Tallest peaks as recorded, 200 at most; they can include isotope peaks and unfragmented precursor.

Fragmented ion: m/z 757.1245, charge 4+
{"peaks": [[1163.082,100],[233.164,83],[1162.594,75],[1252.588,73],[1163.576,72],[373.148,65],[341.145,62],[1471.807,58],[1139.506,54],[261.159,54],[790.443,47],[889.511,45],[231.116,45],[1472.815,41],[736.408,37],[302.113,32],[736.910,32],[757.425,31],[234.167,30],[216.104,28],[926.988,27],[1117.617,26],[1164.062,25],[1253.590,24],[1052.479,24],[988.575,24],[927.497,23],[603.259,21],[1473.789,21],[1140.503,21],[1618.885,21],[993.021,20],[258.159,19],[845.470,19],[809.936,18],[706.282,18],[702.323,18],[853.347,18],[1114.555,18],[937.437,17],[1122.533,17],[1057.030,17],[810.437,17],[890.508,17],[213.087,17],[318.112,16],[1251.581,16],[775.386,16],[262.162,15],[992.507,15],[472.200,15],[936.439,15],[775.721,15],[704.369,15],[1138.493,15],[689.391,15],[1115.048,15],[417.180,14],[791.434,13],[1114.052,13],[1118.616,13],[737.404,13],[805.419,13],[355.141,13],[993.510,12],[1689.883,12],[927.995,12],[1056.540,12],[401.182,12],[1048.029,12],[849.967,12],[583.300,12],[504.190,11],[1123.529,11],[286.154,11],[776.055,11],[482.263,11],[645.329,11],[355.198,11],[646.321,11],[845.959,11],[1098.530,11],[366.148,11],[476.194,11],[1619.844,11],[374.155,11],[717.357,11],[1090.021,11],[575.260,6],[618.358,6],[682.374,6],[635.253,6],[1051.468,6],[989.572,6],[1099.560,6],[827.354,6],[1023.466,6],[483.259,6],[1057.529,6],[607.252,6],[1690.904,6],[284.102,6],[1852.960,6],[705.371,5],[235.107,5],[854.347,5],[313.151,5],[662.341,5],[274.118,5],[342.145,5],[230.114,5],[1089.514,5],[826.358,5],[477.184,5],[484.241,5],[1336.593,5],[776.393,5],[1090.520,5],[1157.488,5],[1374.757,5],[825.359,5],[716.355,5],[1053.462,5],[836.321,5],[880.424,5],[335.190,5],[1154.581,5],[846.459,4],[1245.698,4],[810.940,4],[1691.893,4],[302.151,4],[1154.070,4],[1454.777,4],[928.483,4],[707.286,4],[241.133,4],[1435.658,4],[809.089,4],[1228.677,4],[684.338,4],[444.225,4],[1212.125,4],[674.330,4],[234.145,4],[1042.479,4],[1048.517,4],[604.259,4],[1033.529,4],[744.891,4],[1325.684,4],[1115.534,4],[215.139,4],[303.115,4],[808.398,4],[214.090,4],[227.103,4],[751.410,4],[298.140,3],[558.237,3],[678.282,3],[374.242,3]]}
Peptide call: VMADWVPDQMYAFPEKEVVTATRVDK, 99%
Formula: C136H209N33O41S2
Calculated monoisotopic mass: 3024.4725 Da
Explained intensity: 46%
Bonds covered: 20 of 25
Protein: Glucosyltransferase-I (gtfB, P08987)
Residues: 926-951
Neutral mass: 3024.469 Da
Order not shown by the fragments: V1-M2, T22-K26
Ions assigned:
231.12 b2
302.15 b3
318.11 internal MAD
341.15 internal PDQ
342.15 internal PDQ iso1
355.20 internal PEK
366.15 internal MYA
373.15 internal ADW
374.16 internal ADW iso1
401.18 internal DWV
417.18 b4
484.24 internal PEKE
504.19 internal MADW
575.26 a5
603.26 b5
604.26 b5 iso1
618.36 y5
674.33 a6
682.37 internal PEKEVV
689.39 y6
702.32 b6
706.28 internal PDQMYA
707.29 internal PDQMYA iso1
736.41 y13^2+
736.91 y13^2+ iso1
775.39 y20^3+
775.72 y20^3+ iso1
776.06 y20^3+ iso2
776.39 y20^3+ iso3
790.44 y7
808.40 y21^3+
809.94 y14^2+
810.44 y14^2+ iso1
810.94 y14^2+ iso2
845.47 y15^2+
889.51 y8
890.51 y8 iso1
926.99 y16^2+
927.50 y16^2+ iso1
928.00 y16^2+ iso2
988.58 y9
989.57 y9 iso1
992.51 y17^2+
1042.48 b9
1048.03 y18-NH3^2+
1056.54 y18^2+
1114.05 y19^2+
1114.56 y19^2+ iso1
1115.05 y19^2+ iso2
1117.62 y10
1118.62 y10 iso1
1154.07 y20-NH3^2+
1154.58 y20-NH3^2+ iso1
1162.59 y20^2+
1212.13 y21^2+
1228.68 y11-NH3
1245.70 y11
1336.59 b11
1374.76 y12
1454.78 y13-NH3
1471.81 y13
1472.82 y13 iso1
1618.89 y14
1689.88 y15
1852.96 y16

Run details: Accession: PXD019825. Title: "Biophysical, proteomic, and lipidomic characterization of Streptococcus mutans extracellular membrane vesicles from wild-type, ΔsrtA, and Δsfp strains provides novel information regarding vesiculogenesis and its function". Sample origin: Streptococcus mutans serotype C. The sample: material: cytoplasmic membrane; medium: Terleckyj defined medium; genotype: srtA deletion. Peptides were produced with trypsin as the protease. Spectra from Q Exactive HF.